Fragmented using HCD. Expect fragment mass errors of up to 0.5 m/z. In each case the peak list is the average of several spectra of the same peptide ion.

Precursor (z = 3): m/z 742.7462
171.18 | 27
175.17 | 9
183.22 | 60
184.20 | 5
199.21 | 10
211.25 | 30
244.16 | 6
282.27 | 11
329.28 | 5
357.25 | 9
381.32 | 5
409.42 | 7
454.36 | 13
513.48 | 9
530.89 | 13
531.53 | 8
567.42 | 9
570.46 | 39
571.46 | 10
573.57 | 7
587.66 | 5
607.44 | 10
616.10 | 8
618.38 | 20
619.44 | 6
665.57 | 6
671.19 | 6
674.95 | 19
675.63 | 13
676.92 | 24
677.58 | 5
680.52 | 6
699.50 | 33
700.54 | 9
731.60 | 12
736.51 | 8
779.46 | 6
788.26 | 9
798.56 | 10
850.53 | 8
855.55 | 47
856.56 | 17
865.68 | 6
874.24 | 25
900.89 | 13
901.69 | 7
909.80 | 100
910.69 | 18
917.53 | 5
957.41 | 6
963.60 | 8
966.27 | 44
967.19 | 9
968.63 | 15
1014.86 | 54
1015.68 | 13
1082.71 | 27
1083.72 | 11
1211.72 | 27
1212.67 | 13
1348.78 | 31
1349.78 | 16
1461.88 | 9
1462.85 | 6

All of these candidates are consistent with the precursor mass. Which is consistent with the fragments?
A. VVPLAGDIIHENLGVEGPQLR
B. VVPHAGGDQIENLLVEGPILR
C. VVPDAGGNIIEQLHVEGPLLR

Answer: A

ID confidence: 99%
Identified fragments:
mz,ion
175.17,y(1) +R
513.48,y(4) +PQL
570.46,y(5) +G
699.50,y(6) +E
798.56,y(7) +V
855.55,y(8) +G
968.63,y(9) +L
1082.71,y(10) +N
1211.72,y(11) +E
1348.78,y(12) +H
674.95,y(12) 2+
1461.88,y(13) +I
731.60,y(13) 2+
788.26,y(14) 2+ +I
874.24,y(16) 2+ +GD
909.80,y(17) 2+ +A
966.27,y(18) 2+ +L
1014.86,y(19) 2+ +P
676.92,y(19) 3+
199.21,b(2) +VV
409.42,b(4) +PL
677.58,b(13)-H2O 2+
171.18,a(2)
381.32,a(4)
850.53,a(9)
571.46,y(5) isotope
700.54,y(6) isotope
856.56,y(8) isotope
1083.72,y(10) isotope
1212.67,y(11) isotope
1349.78,y(12) isotope
1462.85,y(13) isotope